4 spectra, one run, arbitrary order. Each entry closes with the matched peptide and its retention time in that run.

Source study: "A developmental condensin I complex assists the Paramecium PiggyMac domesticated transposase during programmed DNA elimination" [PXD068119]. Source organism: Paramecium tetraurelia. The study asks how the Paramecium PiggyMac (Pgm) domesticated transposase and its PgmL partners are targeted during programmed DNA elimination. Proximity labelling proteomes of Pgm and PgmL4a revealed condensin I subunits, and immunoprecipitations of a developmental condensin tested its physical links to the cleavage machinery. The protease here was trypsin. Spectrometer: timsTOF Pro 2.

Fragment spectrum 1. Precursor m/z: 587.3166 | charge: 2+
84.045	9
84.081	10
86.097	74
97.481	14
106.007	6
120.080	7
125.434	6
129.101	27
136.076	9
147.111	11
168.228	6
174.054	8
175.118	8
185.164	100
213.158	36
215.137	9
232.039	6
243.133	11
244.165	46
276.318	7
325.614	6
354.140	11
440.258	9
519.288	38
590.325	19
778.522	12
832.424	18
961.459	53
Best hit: VLEQNAGAFPK
P(correct): 0.99
Explained peaks: 84.045 immonium E-H2O | 84.081 immonium K-NH3 | 86.097 immonium L/I | 120.080 immonium F | 129.101 y1-H2O+ | 147.111 y1+ | 185.164 a2+ | 213.158 b2+ | 215.137 int. LE-CO | 243.133 int. LE | 244.165 y2+ | 519.288 y5+ | 590.325 y6+ | 832.424 y8+ | 961.459 y9+
tR = 32.6 min

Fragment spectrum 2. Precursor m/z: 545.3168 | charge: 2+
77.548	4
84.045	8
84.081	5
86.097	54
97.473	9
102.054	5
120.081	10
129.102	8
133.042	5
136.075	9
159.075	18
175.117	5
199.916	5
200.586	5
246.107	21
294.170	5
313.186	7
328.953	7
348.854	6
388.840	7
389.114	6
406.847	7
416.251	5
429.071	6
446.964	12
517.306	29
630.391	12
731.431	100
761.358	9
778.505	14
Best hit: SGTITITQLR
P(correct): 0.99
Explained peaks: 84.045 immonium Q-NH3 | 86.097 immonium L/I | 159.075 int. GT | 175.117 y1+ | 246.107 b3+ | 517.306 y4+ | 630.391 y5+ | 731.431 y6+
tR = 41.7 min

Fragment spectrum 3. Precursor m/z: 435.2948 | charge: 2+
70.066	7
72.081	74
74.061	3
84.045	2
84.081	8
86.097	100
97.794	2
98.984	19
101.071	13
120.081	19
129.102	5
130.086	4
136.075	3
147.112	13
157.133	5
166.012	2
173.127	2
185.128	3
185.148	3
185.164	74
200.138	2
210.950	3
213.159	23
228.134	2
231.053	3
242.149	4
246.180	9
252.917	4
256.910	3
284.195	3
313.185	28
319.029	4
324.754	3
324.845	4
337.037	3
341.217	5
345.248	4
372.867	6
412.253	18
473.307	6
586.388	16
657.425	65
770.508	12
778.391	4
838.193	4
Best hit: VLALQVVK
P(correct): 0.99
Explained peaks: 72.081 immonium V | 84.045 immonium Q-NH3 | 84.081 immonium K-NH3 | 86.097 immonium L/I | 101.071 immonium Q | 129.102 y1-H2O+ | 130.086 y1-NH3+ | 147.112 y1+ | 157.133 int. LA-CO | 185.128 int. LA | 185.164 a2+ | 200.138 int. QV-CO | 213.159 b2+ | 228.134 int. QV | 242.149 int. LQ | 246.180 y2+ | 284.195 b3+ | 313.185 int. ALQ | 341.217 int. LQV | 345.248 y3+ | 412.253 int. ALQV | 473.307 y4+ | 586.388 y5+ | 657.425 y6+ | 770.508 y7+
tR = 43.6 min

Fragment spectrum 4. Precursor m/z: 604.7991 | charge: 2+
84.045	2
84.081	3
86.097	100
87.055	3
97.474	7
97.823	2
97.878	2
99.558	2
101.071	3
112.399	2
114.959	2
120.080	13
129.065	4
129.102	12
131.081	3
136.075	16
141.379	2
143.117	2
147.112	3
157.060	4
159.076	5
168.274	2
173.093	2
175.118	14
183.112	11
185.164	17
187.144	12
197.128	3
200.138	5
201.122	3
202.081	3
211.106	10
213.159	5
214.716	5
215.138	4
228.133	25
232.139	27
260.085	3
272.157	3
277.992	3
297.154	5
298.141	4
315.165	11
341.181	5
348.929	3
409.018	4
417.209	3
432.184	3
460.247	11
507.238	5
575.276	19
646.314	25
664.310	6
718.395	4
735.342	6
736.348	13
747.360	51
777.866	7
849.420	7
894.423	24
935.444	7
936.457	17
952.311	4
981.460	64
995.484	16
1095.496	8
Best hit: INSFTADIDGR
P(correct): 0.99
Explained peaks: 86.097 immonium L/I | 87.055 immonium N | 120.080 immonium F | 173.093 int. TA | 175.118 y1+ | 200.138 a2+ | 202.081 int. NS | 211.106 b2-NH3+ | 228.133 b2+ | 232.139 y2+ | 297.154 b3-H2O+ | 298.141 b3-NH3+ | 315.165 b3+ | 460.247 y4+ | 575.276 y5+ | 646.314 y6+ | 747.360 y7+ | 894.423 y8+ | 981.460 y9+ | 1095.496 y10+
tR = 43.1 min